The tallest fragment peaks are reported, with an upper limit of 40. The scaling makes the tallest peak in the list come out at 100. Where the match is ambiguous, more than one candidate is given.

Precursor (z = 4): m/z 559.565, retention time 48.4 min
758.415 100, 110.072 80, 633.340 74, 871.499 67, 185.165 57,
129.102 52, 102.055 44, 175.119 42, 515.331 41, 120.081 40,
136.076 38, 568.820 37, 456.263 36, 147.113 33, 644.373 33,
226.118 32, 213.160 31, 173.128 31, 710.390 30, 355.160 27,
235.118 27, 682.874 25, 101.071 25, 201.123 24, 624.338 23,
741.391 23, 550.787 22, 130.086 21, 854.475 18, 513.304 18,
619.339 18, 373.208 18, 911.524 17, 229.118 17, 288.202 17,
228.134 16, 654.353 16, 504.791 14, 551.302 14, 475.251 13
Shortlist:
- HPIKHQGLPQEVLNENLLR (confidence 99%)
Modified residues: none | Molecular formula: C99H163N31O28 | Matched intensity: 73% | Bond coverage: 11 of 18 | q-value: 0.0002 | Protein match: Alpha-S1-casein (CSN1S1, P02662) | Species: Bos taurus | Precursor neutral mass: 2234.231 Da | Order not shown by the fragments: H1-P2, I3-L8, N16-L17
Ions assigned: 175.119: y1; 288.202: y2; 515.331: y4; 644.373: y5; 758.415: y6; 871.499: y7; 235.118: b2; 911.524: b8; 456.263: b8(2+); 504.791: b9(2+); 568.820: b10(2+); 633.340: b11(2+); 682.874: b12(2+); 741.391: y6-17; 854.475: y7-17; 654.353: y11-17(2+); 624.338: b11-18(2+); 185.165: int(VL-28); 201.123: int(EV-28); 213.160: int(VL); 226.118: int(PQ); 228.134: int(LN); 229.118: int(EV); 355.160: int(PQE); 101.071: imm(Q); 102.055: imm(E); 110.072: imm(H)

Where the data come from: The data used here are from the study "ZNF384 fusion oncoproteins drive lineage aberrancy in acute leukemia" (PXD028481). The biological material was derived from Homo sapiens. Digestion: trypsin. Note that the data were acquired on Q Exactive with HCD fragmentation.